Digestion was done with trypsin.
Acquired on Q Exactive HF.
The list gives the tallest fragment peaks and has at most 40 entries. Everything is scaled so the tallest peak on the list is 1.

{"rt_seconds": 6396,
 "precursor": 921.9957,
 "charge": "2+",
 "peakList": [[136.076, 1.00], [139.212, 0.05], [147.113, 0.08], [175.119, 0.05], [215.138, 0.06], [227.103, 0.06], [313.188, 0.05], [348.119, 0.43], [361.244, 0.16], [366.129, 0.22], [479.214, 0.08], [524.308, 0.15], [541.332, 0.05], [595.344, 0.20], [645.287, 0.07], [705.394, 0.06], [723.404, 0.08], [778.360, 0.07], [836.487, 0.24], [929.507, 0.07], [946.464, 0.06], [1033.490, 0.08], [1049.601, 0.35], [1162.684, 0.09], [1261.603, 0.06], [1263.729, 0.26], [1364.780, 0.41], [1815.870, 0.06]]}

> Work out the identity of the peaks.
147.113,y1
361.244,y3
524.308,y4
595.344,y5
723.404,y6
836.487,y7
1049.601,y9
1162.684,y10
1263.729,y11
1364.780,y12
366.129,b3
479.214,b4
705.394,y6-H2O
348.119,b3-H2O
215.138,int(IT)
313.188,int(LQA)
136.076,immonium Y

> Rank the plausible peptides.
DSYITTLNVLQAYTLK (99%)